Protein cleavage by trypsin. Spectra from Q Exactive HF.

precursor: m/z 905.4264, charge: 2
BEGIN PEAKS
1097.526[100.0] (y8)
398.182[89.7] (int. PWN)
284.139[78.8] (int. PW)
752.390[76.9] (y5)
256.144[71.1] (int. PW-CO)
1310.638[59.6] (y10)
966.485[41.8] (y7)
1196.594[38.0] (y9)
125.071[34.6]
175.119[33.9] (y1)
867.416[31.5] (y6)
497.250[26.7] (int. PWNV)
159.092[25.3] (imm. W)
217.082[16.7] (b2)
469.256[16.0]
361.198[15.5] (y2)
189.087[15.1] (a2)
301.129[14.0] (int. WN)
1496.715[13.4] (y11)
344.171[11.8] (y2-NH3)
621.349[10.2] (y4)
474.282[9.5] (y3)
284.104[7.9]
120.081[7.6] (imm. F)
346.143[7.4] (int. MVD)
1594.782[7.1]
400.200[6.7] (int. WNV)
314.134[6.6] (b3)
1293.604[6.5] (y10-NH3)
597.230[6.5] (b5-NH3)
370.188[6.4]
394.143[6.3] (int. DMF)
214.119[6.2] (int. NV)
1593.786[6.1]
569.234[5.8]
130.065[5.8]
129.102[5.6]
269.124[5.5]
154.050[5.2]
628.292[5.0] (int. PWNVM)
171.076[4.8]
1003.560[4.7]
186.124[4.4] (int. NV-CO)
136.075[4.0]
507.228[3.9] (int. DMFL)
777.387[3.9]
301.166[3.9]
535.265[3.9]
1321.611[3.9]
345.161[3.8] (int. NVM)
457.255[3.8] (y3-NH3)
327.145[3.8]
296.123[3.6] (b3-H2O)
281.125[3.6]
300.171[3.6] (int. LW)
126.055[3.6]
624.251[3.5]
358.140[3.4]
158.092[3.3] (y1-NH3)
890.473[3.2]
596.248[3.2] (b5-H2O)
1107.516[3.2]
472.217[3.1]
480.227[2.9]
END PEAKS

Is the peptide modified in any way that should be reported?
No, there is none to report.

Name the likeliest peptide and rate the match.
SEPWNVMVDMFLWR
Conf.: 0.99
Next best: none in contention

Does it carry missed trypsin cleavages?
No.